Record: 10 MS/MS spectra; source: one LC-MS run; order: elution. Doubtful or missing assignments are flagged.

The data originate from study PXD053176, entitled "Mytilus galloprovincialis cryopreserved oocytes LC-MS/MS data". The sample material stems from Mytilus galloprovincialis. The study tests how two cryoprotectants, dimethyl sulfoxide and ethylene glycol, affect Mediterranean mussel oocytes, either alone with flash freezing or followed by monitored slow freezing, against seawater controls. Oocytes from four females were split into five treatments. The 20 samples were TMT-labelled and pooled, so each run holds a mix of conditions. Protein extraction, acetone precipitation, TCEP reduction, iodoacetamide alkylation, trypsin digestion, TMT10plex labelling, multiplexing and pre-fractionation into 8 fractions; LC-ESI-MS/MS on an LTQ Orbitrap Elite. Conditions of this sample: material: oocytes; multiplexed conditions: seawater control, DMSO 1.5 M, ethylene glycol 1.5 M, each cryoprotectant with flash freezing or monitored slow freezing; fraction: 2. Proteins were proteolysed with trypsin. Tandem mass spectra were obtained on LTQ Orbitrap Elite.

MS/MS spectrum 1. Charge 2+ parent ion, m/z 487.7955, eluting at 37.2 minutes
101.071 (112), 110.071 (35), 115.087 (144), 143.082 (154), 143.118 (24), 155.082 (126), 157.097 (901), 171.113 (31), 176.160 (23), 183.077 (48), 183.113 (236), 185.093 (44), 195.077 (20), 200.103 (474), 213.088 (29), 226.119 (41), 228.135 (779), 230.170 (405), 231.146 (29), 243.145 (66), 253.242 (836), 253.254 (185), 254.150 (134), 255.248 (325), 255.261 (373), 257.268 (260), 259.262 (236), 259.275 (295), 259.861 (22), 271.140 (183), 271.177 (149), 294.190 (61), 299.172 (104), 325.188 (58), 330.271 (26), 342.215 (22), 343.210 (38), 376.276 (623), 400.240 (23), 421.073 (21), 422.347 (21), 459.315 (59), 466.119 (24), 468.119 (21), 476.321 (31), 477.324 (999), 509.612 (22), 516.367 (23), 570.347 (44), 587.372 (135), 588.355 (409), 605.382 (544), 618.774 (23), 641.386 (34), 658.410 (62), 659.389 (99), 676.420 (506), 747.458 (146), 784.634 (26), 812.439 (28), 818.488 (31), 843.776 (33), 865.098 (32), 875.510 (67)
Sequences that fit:
1. VGAAAQTK[TMT6plex], probability 99%
Modified residues: a TMT 6/10/11-plex tag on K8; Bond coverage: 7 of 7; Residues the ladder does not order: none
Matched peaks: y2 at 477.324 | b2 at 157.097 | b3 at 228.135 | y1 at 376.276 | y3 at 605.382 | y4 at 676.420 | int(AQ) at 200.103 | y3-NH3 at 588.355 | whole tag at 230.170 | int(AAQ) at 271.140 | int(AA) at 143.082 | a4 at 271.177 | y5 at 747.458 | int(AA-CO) at 115.087 | y3-H2O at 587.372 | immonium Q at 101.071 | b4 at 299.172 | y4-NH3 at 659.389 | y7 at 875.510 | y4-H2O at 658.410 | y2-H2O at 459.315 | y6 at 818.488

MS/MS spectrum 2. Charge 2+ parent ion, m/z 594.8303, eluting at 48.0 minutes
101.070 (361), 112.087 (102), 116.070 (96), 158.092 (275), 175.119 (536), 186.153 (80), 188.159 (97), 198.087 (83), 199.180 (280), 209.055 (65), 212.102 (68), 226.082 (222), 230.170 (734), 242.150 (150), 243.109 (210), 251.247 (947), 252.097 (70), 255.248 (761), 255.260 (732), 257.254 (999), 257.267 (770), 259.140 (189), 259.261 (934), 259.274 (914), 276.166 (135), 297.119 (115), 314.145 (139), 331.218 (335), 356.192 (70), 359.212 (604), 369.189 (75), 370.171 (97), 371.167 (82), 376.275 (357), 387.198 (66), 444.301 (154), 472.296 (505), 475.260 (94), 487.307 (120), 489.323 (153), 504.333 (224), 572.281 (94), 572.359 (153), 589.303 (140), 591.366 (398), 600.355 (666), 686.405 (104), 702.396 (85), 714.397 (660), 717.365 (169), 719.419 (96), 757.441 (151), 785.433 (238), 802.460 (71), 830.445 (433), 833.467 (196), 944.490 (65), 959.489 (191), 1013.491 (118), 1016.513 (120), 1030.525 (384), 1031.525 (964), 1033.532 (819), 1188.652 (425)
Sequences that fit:
1. [TMT6plex]-ELQNAQTR, probability 99%
Modified residues: a TMT 6/10/11-plex tag on the N-terminus; Bond coverage: 7 of 7; Residues the ladder does not order: none
Matched peaks: whole tag at 230.170 | b3 at 600.355 | b4 at 714.397 | b1 at 359.212 | y1 at 175.119 | b2 at 472.296 | y7 at 830.445 | precursor at 1188.652 | immonium Q at 101.070 | a1 at 331.218 | y1-NH3 at 158.092 | b5 at 785.433 | y2-NH3 at 259.140 | y6 at 717.365 | a2 at 444.301 | a3 at 572.359 | a5 at 757.441 | y5 at 589.303 | int(QNA) at 314.145 | y2 at 276.166 | a4 at 686.405 | immonium R-NH3 at 112.087 | y5-NH3 at 572.281 | y4 at 475.260 | int(LQN) at 356.192 | y3-NH3 at 387.198

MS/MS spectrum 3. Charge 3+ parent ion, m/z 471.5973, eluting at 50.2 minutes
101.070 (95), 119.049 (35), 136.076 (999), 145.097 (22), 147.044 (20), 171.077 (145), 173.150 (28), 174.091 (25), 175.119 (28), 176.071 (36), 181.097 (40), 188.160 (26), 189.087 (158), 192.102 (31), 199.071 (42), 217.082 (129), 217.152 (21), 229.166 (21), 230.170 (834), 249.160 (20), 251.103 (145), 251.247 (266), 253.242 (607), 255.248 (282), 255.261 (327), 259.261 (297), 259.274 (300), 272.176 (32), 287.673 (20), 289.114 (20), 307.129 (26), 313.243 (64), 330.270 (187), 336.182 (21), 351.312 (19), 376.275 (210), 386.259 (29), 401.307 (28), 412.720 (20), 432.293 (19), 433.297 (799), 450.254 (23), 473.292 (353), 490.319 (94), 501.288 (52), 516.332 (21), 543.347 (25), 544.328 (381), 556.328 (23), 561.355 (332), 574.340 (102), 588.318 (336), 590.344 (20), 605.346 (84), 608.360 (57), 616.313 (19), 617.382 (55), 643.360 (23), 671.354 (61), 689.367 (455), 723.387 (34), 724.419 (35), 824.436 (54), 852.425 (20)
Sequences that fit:
1. TDK[TMT6plex]DYQGK[TMT6plex], probability 99%
Modified residues: a TMT 6/10/11-plex tag on K3 and a TMT 6/10/11-plex tag on K8; Bond coverage: 6 of 7; Residues the ladder does not order: T1-D2
Matched peaks: immonium Y at 136.076 | whole tag at 230.170 | y2 at 433.297 | b4 at 689.367 | y3-NH3 at 544.328 | int(DK[TMT6plex]) at 473.292 | int(DK[TMT6plex]D) at 588.318 | y3 at 561.355 | y1 at 376.275 | a2 at 189.087 | b2 at 217.082 | b3 at 574.340 | immonium Q at 101.070 | b4-H2O at 671.354 | a5 at 824.436 | b2-H2O at 199.071 | y4 at 724.419 | y3-H2O at 543.347 | b3-H2O at 556.328 | b4-H2O(2+) at 336.182 | y2(2+) at 217.152 | b3(2+) at 287.673 | y6-NH3(2+) at 590.344 | b5 at 852.425

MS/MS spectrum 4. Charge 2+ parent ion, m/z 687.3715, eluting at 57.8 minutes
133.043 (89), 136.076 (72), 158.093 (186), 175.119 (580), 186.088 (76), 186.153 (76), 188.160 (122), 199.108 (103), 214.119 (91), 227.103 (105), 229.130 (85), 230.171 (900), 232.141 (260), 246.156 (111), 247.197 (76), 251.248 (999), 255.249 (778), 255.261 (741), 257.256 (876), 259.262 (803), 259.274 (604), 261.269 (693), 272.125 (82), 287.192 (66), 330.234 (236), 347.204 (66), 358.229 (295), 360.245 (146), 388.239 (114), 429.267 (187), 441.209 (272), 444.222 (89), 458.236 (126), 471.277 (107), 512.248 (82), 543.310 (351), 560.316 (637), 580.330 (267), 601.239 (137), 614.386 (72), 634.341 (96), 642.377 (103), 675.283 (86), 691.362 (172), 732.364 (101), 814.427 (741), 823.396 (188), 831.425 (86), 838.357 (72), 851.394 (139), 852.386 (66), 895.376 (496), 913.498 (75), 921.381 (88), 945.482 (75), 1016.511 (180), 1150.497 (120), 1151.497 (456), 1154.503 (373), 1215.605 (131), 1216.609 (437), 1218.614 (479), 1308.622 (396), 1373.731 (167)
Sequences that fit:
1. [TMT6plex]-QANVGDVNTAR, probability 99%
Modified residues: a TMT 6/10/11-plex tag on the N-terminus; Bond coverage: 9 of 10; Residues the ladder does not order: G5-D6
Matched peaks: whole tag at 230.171 | b6 at 814.427 | y5 at 560.316 | y1 at 175.119 | b3 at 543.310 | b1 at 358.229 | a1 at 330.234 | b2 at 429.267 | y1-NH3 at 158.093 | y10 at 1016.511 | precursor at 1373.731 | y2 at 246.156 | b4 at 642.377 | y7 at 732.364 | y4-NH3 at 444.222 | y2-NH3 at 229.130 | int(VGD) at 272.125 | y9 at 945.482 | b7 at 913.498 | a4 at 614.386 | y3 at 347.204

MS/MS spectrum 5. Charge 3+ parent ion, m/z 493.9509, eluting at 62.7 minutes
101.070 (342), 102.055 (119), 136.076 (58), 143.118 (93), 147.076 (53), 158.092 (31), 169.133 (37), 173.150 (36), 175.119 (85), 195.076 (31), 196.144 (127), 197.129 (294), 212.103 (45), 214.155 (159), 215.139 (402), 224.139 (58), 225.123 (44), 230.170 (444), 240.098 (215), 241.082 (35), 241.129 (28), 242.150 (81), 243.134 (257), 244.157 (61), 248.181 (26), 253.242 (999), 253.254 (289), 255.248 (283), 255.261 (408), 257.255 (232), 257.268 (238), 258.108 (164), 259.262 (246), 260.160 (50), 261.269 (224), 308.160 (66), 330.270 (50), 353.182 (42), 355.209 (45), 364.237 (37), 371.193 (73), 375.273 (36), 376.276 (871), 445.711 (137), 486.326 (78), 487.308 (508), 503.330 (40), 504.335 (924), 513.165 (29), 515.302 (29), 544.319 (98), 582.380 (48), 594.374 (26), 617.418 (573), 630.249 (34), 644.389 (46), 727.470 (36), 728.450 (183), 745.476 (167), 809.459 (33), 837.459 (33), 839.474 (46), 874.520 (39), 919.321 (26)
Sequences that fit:
1. TRPPVASGAVGLAQR, probability 40%
Matched peaks: immonium Q at 101.070 | y5 at 544.319 | y1 at 175.119 | y4(2+) at 244.157 | b3 at 355.209 | a9 at 809.459 | b9 at 837.459 | y1-NH3 at 158.092 | b2-NH3 at 241.129

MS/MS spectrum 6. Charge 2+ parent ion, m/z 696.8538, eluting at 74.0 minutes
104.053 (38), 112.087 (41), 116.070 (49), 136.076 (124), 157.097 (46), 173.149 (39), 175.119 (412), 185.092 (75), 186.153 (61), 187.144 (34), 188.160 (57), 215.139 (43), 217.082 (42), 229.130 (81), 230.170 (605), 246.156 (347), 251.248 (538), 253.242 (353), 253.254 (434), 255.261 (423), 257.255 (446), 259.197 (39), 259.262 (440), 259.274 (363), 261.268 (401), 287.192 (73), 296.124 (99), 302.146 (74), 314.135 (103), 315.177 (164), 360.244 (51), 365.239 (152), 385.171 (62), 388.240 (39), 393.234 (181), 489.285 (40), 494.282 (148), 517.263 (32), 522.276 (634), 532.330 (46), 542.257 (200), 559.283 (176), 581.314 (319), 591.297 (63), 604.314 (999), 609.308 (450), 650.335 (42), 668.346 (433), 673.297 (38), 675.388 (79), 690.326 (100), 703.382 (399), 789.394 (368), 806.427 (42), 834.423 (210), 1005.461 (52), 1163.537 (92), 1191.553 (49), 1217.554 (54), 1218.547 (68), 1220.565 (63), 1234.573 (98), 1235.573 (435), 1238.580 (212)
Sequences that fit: no peptide assigned

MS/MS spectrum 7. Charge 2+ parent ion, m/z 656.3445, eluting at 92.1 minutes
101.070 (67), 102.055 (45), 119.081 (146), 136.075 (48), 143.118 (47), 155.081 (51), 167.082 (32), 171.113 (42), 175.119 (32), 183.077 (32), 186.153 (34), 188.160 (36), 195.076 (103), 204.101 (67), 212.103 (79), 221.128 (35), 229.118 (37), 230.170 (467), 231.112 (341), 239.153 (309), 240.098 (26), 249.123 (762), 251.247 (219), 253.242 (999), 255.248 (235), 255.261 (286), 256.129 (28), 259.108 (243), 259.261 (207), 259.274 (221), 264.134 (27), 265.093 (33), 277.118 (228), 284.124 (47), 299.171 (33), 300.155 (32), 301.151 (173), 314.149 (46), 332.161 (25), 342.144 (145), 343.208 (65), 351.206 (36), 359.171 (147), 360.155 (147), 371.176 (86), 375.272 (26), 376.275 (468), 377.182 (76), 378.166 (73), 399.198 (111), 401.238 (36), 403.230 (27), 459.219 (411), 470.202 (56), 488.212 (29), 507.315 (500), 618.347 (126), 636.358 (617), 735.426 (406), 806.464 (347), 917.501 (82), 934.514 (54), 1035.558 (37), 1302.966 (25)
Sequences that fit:
1. EFTQAVEMK[TMT6plex], probability 99%
Modified residues: a TMT 6/10/11-plex tag on K9; Bond coverage: 7 of 8; Residues the ladder does not order: E1-F2
Matched peaks: a2 at 249.123 | y3 at 636.358 | y2 at 507.315 | y1 at 376.275 | whole tag at 230.170 | y4 at 735.426 | y5 at 806.464 | b2-H2O at 259.108 | b2 at 277.118 | int(TQA) at 301.151 | int(FTQ-H2O) at 359.171 | b3-H2O at 360.155 | y3-H2O at 618.347 | y6-NH3 at 917.501 | int(FTQ) at 377.182 | b3 at 378.166 | immonium Q at 101.070 | y6 at 934.514 | int(AV-CO) at 143.118 | a1 at 102.055 | int(AV) at 171.113 | int(VE) at 229.118 | int(QAV) at 299.171 | int(AVE) at 300.155 | b4-H2O at 488.212

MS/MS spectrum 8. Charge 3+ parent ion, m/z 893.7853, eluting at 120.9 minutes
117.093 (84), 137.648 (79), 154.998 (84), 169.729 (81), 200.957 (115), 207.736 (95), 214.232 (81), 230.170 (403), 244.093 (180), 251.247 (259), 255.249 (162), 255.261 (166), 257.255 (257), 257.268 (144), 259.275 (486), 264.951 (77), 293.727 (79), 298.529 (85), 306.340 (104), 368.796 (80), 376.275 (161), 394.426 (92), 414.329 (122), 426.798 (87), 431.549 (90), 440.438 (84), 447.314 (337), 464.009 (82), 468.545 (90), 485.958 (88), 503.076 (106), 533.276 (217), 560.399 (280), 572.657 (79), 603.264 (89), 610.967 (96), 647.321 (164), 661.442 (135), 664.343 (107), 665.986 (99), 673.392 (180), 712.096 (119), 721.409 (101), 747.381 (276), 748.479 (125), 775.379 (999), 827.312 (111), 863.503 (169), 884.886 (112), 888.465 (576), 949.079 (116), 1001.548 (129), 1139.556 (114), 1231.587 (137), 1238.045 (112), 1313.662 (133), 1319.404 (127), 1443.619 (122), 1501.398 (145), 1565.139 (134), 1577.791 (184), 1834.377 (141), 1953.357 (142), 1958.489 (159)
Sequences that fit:
1. [TMT6plex]-TSN[Deamidated]GGQLLDDENVDQDSTLAK[TMT6plex], probability 95%
Modified residues: a TMT 6/10/11-plex tag on the N-terminus, deamidation on N3 and a TMT 6/10/11-plex tag on K21; Bond coverage: 11 of 20; Residues the ladder does not order: T1-N3, D9-Q15
Matched peaks: b6 at 775.379 | b7 at 888.465 | whole tag at 230.170 | y2 at 447.314 | y3 at 560.399 | a6 at 747.381 | b3 at 533.276 | y6 at 863.503 | b5 at 647.321 | y1 at 376.275 | y4 at 661.442 | b8 at 1001.548 | y5 at 748.479

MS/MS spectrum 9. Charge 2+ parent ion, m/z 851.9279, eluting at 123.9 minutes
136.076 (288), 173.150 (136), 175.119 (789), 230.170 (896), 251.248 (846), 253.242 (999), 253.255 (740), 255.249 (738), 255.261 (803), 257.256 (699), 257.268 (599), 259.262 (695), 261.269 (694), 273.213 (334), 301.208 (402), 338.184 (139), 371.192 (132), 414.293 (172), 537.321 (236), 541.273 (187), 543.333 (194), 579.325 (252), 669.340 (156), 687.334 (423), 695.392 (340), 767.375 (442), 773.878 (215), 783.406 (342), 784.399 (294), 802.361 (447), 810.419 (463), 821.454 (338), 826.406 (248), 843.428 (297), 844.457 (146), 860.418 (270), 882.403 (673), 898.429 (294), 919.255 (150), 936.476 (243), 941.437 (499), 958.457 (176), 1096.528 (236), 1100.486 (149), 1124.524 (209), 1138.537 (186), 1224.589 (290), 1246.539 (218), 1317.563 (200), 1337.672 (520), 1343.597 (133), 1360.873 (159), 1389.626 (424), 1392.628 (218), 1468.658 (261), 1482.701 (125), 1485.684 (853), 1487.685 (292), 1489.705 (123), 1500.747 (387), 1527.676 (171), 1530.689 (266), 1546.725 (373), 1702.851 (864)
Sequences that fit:
1. [TMT6plex]-ALESDDLEQIYR with a sodium ion in place of a proton (+21.982 Da); the site is not settled, probability 90%
Matched peaks: whole tag at 230.170 | precursor at 1702.851 | y1 at 175.119 | b6 at 882.403 | b5 at 767.375 | b1 at 301.208 | y6 at 821.454 | a1 at 273.213 | immonium Y at 136.076 | y4 at 579.325 | y7 at 936.476 | a8 at 1096.528 | b8 at 1124.524 | b3 at 543.333 | b2 at 414.293 | y2 at 338.184

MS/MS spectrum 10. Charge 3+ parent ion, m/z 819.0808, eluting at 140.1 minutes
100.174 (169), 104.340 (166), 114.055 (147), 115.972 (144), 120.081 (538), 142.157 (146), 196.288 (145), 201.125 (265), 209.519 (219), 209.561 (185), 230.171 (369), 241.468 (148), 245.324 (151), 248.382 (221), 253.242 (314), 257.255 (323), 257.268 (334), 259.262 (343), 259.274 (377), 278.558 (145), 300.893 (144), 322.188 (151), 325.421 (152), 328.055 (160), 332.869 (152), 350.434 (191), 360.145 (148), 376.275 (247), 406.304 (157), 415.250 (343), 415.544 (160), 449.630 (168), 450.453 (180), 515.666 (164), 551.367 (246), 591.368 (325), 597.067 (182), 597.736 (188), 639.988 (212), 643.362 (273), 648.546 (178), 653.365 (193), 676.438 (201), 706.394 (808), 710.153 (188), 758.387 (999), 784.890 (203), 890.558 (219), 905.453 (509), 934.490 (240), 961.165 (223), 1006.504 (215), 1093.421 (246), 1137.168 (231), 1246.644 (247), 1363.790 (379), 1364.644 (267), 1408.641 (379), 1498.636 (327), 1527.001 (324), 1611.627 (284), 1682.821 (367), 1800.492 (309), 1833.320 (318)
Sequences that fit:
1. [TMT6plex]-GQLN[Deamidated]DFESTADIDIN[Deamidated]SQK[TMT6plex], probability 95%
Modified residues: a TMT 6/10/11-plex tag on the N-terminus, deamidation on N4, deamidation on N15 and a TMT 6/10/11-plex tag on K18; Bond coverage: 9 of 17; Residues the ladder does not order: G1-Q2, L3-N4, E7-D11, D13-I14, S16-Q17
Matched peaks: b5 at 758.387 | y4 at 706.394 | immonium F at 120.081 | b6 at 905.453 | b11 at 1408.641 | whole tag at 230.171 | b2 at 415.250 | y3 at 591.368 | b4 at 643.362 | y1 at 376.275 | y6 at 934.490